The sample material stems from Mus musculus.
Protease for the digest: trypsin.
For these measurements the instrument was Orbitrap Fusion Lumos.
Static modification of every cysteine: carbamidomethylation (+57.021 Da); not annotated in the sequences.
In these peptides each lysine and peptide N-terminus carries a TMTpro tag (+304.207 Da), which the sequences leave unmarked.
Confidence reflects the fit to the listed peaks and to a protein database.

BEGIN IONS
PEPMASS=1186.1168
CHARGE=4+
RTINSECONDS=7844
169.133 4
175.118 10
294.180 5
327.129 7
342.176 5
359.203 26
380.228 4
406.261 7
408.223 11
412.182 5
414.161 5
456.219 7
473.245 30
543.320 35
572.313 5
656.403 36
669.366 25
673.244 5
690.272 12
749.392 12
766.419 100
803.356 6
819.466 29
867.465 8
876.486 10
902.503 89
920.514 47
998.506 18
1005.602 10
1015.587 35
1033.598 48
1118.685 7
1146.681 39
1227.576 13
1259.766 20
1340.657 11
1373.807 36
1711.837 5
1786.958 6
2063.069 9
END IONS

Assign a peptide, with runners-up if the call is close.
THLYTLILNPDNSFEILVDQSVVNSGNLLNDMTPPVNPSR [99%]

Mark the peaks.
175.118 y1 | 359.203 y3 | 473.245 y4 | 572.313 y5 | 669.366 y6 | 766.419 y7 | 867.465 y8 | 998.506 y9 | 1227.576 y11 | 1340.657 y12 | 1711.837 y16 | 406.261 b1 | 543.320 b2 | 656.403 b3 | 819.466 b4 | 920.514 b5 | 1033.598 b6 | 1146.681 b7 | 1259.766 b8 | 1373.807 b9 | 1786.958 b13 | 2063.069 b15 | 342.176 y3-NH3 | 456.219 y4-NH3 | 749.392 y7-NH3 | 902.503 b5-H2O | 1015.587 b6-H2O | 1005.602 a6 | 1118.685 a7 | 294.180 internal PPV | 327.129 internal NPD | 408.223 internal PPVN | 414.161 internal PDNS | 690.272 internal PDNSFE

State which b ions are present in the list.
b1, b2, b3, b4, b5, b6, b7, b8, b9, b13 and b15.

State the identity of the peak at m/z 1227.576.
The signal at m/z 1227.576 is annotated y11: the last 11 residues (NDMTPPVNPSR), charge 1+.

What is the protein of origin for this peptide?
Calnexin (Canx, P35564), residues 236 to 275.

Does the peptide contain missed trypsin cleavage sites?
Count: 0.